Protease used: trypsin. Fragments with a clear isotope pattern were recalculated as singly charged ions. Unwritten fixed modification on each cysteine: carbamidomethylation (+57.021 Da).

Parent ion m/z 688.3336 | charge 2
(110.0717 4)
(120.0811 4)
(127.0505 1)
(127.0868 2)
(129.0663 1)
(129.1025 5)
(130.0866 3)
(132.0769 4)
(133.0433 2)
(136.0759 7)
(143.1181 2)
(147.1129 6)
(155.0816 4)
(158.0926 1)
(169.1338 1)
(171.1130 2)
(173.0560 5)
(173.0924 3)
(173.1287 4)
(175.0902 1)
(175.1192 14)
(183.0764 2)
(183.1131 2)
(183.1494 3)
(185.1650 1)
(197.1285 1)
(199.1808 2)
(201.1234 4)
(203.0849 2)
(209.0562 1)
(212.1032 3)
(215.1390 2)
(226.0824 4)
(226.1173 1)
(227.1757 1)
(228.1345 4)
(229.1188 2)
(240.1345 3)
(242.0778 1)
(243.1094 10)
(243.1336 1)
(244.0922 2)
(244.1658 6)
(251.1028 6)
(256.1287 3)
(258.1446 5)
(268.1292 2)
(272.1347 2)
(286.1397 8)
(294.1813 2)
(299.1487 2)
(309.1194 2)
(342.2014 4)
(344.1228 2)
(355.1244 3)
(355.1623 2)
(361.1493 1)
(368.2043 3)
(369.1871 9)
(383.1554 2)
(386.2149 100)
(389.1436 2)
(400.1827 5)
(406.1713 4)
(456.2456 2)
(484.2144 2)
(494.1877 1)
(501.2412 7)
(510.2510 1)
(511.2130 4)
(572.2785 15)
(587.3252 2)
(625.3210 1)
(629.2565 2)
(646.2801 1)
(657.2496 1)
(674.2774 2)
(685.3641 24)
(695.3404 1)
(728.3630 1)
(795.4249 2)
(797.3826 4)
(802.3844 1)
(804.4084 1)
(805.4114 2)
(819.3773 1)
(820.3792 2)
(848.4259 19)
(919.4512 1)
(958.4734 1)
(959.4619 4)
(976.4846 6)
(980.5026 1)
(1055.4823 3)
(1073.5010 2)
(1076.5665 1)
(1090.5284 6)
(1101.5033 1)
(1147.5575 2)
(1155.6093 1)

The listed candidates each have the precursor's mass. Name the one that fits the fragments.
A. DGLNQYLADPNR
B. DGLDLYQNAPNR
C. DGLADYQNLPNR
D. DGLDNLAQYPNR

The answer is DGLNQYLADPNR, option A. Looking at matched b and y ions, we get 11 for A, 5 for B, 6 for C and 5 for D.

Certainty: very high, 99%
Fragment matches: y3 386.2149; y6 685.3641; y7 848.4259; y5 572.2785; y1 175.1192; internal NQ 243.1094; y3-NH3 369.1871; b3 286.1397; y4 501.2412; imm Y 136.0759; y8 976.4846; y9 1090.5284; b2 173.0560; a3 258.1446; b4 400.1827; internal LN 228.1345; b5-NH3 511.2130; internal NQY 406.1713; y8-NH3 959.4619; y3-H2O 368.2043; internal PN 212.1032; y4-NH3 484.2144; internal GL-CO 143.1181; internal GL 171.1130; b3-H2O 268.1292; b4-NH3 383.1554; y2-NH3 272.1347; b6-NH3 674.2774; y9-NH3 1073.5010; y1-NH3 158.0926; y8-H2O 958.4734